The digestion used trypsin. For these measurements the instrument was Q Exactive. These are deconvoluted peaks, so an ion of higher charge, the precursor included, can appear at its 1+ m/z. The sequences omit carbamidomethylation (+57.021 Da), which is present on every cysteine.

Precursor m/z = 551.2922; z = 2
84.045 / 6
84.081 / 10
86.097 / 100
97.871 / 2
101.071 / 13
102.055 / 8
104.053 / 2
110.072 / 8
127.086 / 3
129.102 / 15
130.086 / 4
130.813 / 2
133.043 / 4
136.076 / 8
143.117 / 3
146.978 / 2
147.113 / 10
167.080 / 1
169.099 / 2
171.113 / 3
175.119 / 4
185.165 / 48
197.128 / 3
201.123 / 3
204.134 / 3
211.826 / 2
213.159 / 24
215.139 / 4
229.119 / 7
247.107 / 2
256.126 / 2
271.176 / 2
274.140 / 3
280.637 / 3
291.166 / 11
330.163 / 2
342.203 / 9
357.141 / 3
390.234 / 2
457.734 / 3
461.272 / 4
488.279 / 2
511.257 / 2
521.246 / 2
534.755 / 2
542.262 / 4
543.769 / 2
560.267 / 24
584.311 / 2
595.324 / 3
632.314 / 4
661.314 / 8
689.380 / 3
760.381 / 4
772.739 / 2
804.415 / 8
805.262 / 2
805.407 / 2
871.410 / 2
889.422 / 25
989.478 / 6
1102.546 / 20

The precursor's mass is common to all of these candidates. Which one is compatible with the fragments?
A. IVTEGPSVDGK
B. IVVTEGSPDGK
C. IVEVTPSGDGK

Chosen: C (IVEVTPSGDGK). b and y ions that find a matching peak: 4 for A, 6 for B and 9 for C.

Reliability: almost certain, 99%
Peaks accounted for:
  147.113 y1+
  204.134 y2+
  560.267 y6+
  280.637 y6++
  661.314 y7+
  760.381 y8+
  889.422 y9+
  213.159 b2+
  342.203 b3+
  129.102 y1-H2O+
  130.086 y1-NH3+
  871.410 y9-H2O+
  185.165 a2+
  201.123 int. VT
  229.119 int. VE
  330.163 int. EVT
  357.141 int. PSGD
  84.045 imm E-H2O
  84.081 imm K-NH3
  86.097 imm L/I
  102.055 imm E